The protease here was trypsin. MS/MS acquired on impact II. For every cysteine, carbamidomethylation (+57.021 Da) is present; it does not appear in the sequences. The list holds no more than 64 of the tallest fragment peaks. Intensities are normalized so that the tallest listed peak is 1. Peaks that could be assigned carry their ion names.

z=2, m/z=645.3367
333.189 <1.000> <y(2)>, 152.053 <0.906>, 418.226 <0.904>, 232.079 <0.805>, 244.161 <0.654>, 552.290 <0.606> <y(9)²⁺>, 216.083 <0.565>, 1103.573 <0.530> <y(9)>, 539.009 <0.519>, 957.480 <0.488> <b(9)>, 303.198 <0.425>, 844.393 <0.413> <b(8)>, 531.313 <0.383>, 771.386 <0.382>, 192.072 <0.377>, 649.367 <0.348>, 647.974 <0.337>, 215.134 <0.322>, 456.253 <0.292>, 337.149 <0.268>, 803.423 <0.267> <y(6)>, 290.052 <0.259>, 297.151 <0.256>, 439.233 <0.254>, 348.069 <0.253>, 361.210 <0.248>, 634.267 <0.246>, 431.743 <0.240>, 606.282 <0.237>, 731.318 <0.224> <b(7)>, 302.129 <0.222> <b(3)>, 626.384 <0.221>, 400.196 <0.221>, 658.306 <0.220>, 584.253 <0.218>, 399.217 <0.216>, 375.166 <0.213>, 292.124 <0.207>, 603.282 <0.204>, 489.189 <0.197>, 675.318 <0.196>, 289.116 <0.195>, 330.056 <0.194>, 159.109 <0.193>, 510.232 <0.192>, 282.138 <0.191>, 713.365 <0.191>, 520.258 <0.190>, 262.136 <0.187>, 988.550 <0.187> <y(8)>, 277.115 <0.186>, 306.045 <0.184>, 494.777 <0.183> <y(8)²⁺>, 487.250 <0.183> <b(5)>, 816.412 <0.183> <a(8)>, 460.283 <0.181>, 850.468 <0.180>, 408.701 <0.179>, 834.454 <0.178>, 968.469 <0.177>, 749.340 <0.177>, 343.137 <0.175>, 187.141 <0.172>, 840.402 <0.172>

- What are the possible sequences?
  SVDGKEDLIWK
Match confidence: confident, 99%

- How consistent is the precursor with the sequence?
  The theoretical m/z is 645.3404, which gives an error of -5.8 ppm.

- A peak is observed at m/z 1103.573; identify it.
  m/z 1103.573 is due to y(9), that is, the last 9 residues (DGKEDLIWK), charge 1+.

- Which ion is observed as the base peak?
  The ion at m/z 333.189 is y(2), corresponding to the last 2 residues (WK), charge 1+.